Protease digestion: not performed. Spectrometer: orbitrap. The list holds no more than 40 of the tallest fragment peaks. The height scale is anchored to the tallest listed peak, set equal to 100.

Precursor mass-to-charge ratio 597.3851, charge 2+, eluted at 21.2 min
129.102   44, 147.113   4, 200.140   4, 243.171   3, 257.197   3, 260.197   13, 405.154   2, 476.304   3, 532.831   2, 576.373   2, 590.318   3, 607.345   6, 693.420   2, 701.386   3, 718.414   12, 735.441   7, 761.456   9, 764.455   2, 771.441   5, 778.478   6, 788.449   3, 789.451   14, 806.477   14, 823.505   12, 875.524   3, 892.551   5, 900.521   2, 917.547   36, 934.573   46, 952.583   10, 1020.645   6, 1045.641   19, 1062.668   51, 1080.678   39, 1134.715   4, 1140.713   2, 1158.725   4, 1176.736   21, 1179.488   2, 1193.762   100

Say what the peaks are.
200.140 = internal-KA, 243.171 = y2-NH3+, 257.197 = internal-KK, 260.197 = y2+, 590.318 = b4-NH3+, 607.345 = b4+, 718.414 = b5-NH3+, 735.441 = b5+, 778.478 = a6+, 789.451 = b6-NH3+, 806.477 = b6+, 917.547 = b7-NH3+, 934.573 = b7+, 1045.641 = b8-NH3+, 1062.668 = b8+, 1193.762 = prec+

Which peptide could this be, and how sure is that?
1. RRFFKAKKL (prob. 99%)

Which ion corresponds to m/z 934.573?
mz=934.573; ion=b7+; description=the first 7 residues (RRFFKAK), charge 1+